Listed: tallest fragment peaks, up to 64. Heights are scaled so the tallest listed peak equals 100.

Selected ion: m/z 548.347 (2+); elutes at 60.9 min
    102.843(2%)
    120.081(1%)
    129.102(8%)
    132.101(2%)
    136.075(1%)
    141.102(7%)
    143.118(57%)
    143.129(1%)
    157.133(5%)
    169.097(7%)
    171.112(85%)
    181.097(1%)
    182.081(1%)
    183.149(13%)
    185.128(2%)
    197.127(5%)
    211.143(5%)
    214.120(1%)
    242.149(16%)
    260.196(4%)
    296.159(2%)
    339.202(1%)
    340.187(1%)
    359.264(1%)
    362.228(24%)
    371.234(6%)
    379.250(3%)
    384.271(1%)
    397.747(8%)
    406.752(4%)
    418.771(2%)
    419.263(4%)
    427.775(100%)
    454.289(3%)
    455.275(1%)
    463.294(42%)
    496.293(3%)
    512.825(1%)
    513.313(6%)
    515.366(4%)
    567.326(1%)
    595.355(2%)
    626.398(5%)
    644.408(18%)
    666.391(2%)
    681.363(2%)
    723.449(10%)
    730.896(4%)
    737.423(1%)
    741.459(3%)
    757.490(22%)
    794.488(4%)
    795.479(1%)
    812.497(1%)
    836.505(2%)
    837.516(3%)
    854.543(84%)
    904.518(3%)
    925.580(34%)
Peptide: AVAPIERVKL
Reliability: almost certain
Modifications: none; Chemical formula: C50H90N14O13; Share of listed intensity explained: 85%; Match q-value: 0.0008; Stretches of unproven order: none
Peak identities:
132.101	y1+
141.102	int(AP-CO)
143.118	a2+
169.097	int(AP)
171.112	b2+
183.149	int(PI-CO)
211.143	int(PI)
242.149	b3+
260.196	y2+
339.202	b4+
340.187	int(PIE)
359.264	y3+
379.250	y6++
384.271	int(RVK)
418.771	y7-H2O++
419.263	y7-NH3++
427.775	y7++
454.289	y8-H2O++
463.294	y8++
512.825	y9++
513.313	int(ERVK)
515.366	y4+
595.355	int(PIERV)
626.398	y5-H2O+
644.408	y5+
723.449	int(PIERVK)
737.423	b7+
757.490	y6+
837.516	y7-NH3+
854.543	y7+
925.580	y8+

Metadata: Species: Homo sapiens. The sample: material: prefrontal cortex, sarkosyl-insoluble filament extract; clinical group: FTLD-TDP type C; extract: sarkosyl-insoluble, chymotrypsin digest; fraction: 4. Digestion was done with chymotrypsin. Instrument used: Q Exactive Plus. Fragmentation used: HCD.